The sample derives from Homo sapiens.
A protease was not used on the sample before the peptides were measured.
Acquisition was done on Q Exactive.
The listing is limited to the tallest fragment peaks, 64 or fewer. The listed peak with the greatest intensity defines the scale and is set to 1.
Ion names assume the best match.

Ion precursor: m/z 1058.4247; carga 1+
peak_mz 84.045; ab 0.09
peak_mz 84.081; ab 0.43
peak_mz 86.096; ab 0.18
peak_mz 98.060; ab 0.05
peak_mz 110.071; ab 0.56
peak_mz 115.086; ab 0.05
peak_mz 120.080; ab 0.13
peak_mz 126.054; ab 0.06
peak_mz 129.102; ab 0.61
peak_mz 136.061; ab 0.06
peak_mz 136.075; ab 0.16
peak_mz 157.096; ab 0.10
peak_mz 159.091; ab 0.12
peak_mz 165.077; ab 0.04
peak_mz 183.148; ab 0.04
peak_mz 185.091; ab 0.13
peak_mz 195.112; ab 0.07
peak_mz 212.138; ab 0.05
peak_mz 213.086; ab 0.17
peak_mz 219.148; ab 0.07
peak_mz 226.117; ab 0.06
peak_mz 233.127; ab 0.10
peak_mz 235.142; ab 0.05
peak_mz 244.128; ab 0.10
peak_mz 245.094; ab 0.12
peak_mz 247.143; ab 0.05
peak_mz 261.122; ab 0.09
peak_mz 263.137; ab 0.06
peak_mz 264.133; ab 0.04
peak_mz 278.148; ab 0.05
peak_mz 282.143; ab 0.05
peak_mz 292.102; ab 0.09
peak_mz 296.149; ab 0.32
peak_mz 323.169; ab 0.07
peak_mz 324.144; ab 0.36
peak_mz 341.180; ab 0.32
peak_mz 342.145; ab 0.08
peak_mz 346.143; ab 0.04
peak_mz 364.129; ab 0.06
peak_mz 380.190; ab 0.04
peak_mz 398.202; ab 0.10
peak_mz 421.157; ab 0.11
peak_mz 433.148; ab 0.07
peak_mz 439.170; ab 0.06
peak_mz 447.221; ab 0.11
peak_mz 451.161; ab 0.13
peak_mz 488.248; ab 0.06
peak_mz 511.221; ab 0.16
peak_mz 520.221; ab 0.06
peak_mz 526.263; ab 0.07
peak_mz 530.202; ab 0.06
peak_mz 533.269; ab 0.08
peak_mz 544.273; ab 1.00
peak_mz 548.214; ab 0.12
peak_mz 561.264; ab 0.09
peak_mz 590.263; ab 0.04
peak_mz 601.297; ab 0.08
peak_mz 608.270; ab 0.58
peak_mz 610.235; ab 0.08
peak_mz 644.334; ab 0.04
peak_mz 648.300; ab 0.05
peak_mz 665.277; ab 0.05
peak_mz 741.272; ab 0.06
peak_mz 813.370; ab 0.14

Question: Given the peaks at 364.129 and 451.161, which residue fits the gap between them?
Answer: The observed gap, 87.032, agrees with the residue mass of serine (S), 87.032.

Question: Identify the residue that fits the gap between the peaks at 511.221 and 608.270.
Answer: For a gap of 97.049, the match is proline (P), with residue mass 97.053.

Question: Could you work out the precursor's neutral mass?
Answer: 1057.417 Da, calculated as (m/z − 1.00728) × 1.

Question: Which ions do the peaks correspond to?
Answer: 511.221 [y4], 608.270 [y5 +P], 261.122 [b2 +PY], 364.129 [b3 +C], 451.161 [b4 +S], 548.214 [b5 +P], 447.221 [y4-64], 544.273 [y5-64], 590.263 [y5-18], 433.148 [b4-18], 530.202 [b5-18], 233.127 [a2], 520.221 [a5], 120.080 [F immonium], 136.075 [Y immonium]

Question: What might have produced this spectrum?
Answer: PYCSPPM(ox)TF
Confidence: probable

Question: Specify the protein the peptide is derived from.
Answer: Host cell factor C1 regulator 1 (HCFC1R1, Q9NWW0), residues 78 to 86.

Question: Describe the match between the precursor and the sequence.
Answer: Since the calculated m/z is 1058.4322, the error works out to -7.1 ppm.

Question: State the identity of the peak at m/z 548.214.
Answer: That's b5 at m/z 548.214, in other words the first 5 residues (PYCSP), charge 1+.

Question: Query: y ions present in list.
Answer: y4 and y5.